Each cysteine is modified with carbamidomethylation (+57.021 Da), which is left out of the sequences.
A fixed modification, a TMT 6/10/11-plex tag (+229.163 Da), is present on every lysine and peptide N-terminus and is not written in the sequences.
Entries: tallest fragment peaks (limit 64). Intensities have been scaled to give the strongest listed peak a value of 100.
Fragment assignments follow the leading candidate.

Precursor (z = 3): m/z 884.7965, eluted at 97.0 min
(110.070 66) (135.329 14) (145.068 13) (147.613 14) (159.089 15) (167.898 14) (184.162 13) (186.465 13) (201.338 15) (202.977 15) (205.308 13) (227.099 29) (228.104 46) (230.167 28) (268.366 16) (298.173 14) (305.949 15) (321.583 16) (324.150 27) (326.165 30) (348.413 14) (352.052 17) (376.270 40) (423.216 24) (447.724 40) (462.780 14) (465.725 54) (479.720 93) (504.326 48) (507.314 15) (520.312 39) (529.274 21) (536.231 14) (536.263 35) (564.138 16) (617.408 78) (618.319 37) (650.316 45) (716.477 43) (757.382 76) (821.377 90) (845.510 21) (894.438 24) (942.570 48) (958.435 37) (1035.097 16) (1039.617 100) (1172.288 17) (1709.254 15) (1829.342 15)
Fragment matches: y1 (376.270), y2 (504.326), y3 (617.408), y4 (716.477), y5 (845.510), y6 (942.570), y7 (1039.617), y7++ (520.312), b5 (821.377), b6 (958.435), b6++ (479.720), b7++ (536.263), b9++ (650.316), y6-H2O++ (462.780), b3-CH4SO (529.274), b5-CH4SO (757.382), b6-CH4SO (894.438), int(PE) (227.099), int(PPE) (324.150), int(PEV) (326.165), int(PPEV) (423.216), imm. H (110.070), imm. W (159.089), intact tag (230.167)
Top candidate: TM[+15.9949]DIDHILDWQPPEVIQK, 99%
Mods: oxidation on M2; Theoretical neutral mass: 2651.4035 Da; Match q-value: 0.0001; Protein: SEC14-like 3 (S. cerevisiae) (Sec14l3, Q5SQ27); Species: Mus musculus; Precursor neutral mass: 2651.368 Da

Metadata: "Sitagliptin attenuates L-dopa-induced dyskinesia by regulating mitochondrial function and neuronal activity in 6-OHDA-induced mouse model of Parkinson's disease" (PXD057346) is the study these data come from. The sample material stems from Mus musculus. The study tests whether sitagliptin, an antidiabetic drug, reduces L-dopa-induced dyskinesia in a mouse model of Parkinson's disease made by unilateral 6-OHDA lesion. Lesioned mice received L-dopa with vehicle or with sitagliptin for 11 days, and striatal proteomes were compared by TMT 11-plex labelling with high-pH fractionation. Sample details: run type: fraction series; material: striatum; mixed conditions: vehicle + L-dopa and sitagliptin + L-dopa; fraction: fraction 01. Digestion protease: trypsin. Fragmentation was carried out by HCD, with Orbitrap Exploris 240 as the instrument.